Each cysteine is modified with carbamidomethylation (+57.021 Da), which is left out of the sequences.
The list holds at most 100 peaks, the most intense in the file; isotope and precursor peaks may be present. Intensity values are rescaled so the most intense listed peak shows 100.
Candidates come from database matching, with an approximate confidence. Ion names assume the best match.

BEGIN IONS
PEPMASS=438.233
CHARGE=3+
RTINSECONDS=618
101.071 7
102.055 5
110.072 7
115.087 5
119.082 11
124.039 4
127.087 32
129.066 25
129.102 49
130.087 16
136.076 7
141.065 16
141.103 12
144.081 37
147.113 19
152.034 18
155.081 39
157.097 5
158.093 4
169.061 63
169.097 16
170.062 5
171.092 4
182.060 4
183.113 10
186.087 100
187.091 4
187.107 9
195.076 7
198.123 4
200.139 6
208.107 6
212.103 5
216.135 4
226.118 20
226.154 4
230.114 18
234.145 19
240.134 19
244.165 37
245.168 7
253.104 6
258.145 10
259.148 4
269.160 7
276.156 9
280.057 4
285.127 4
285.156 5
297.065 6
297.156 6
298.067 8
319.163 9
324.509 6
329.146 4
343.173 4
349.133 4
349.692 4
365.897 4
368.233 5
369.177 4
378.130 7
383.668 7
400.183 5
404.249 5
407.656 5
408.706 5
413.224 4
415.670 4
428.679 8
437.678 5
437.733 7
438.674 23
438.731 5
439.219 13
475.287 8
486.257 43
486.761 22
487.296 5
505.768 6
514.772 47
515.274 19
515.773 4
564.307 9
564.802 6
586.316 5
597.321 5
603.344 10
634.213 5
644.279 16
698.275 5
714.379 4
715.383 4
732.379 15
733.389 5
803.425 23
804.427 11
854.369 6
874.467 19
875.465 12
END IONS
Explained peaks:
mz,ion
101.071,Q immonium
102.055,E immonium
129.102,y1-H2O
130.087,y1-NH3
147.113,y1
158.093,a2
169.061,b2-NH3
170.062,b2-NH3 isotope
186.087,b2
187.091,b2 isotope
226.118,internal GPA
240.134,internal PAA
258.145,y2-H2O
259.148,y2-H2O isotope
276.156,y2
285.156,b3
297.156,internal GPAA
329.146,internal AEQ
369.177,internal PAAE
400.183,internal AAEQ
404.249,y3
475.287,y4
486.257,y9^2
486.761,y9^2 isotope
505.768,y10-H2O^2
514.772,y10^2
515.274,y10^2 isotope
515.773,y10^2 2nd isotope
564.307,y11^2
586.316,y5-NH3
603.344,y5
714.379,y6-H2O
715.383,y6-H2O isotope
803.425,y7
804.427,y7 isotope
874.467,y8
875.465,y8 isotope
Best hit: GQVGPAAEQAKEK, probability 99%
Theoretical neutral mass: 1311.6783 Da | Share of listed intensity explained: 50% | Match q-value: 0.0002 | Organism: Salmo salar | Order not shown by the fragments: G1-Q2, A7-E8

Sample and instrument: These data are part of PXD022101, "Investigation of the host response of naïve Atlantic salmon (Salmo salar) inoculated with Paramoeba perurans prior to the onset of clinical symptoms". Organism: Salmo salar. Conditions of this sample: material: blood serum. For digestion, trypsin was used. Peptides were fragmented with HCD and the spectra were recorded on Q Exactive.